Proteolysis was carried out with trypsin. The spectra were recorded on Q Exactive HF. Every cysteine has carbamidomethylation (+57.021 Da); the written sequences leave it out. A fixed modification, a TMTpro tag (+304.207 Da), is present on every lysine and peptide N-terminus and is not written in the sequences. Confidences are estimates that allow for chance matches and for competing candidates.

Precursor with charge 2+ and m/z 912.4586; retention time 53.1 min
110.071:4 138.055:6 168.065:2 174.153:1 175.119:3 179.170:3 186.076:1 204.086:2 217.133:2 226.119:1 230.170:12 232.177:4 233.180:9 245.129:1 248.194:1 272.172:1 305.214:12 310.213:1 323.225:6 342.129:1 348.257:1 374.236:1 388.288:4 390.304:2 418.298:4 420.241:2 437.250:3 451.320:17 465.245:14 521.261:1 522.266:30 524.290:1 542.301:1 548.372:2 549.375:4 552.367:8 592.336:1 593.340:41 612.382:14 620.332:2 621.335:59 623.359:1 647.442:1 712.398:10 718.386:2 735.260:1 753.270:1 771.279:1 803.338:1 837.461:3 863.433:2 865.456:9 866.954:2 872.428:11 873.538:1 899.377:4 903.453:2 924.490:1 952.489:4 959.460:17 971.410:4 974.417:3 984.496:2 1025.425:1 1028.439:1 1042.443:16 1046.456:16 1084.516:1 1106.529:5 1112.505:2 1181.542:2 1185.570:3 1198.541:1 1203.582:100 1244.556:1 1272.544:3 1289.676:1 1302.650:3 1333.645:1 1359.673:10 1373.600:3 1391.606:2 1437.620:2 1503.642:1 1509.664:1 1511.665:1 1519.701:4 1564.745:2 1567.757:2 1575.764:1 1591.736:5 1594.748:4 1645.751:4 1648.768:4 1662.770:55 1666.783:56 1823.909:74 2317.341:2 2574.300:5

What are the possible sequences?
CGVPFSCCTK (prob. 0.99)

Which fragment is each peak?
int. PF-CO	217.133
int. PF	245.129
whole tag	305.214
a_1	437.250
y_1	451.320
b_1	465.245
b_2	522.266
y_2	552.367
a_3	593.340
b_3	621.335
y_3	712.398
b_4	718.386
int. PFSCCT	753.270
a_5	837.461
b_5	865.456
y_4	872.428
prec-H2O^2	903.453
a_6	924.490
b_6	952.489
y_5	959.460
y_6	1106.529
y_7-H2O	1185.570
y_7	1203.582
a_8	1244.556
b_8	1272.544
y_8	1302.650
y_9	1359.673
b_9	1373.600
prec	1823.909

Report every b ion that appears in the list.
b1, b2, b3, b4, b5, b6, b8 and b9.

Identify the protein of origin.
Tetraspanin-5 (Tspan5, Q68VK5), residues 180 to 189.

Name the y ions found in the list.
y1, y2, y3, y4, y5, y6, y7, y8 and y9.

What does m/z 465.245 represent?
m/z 465.245 = b_1; the first residue (C), charge 1+.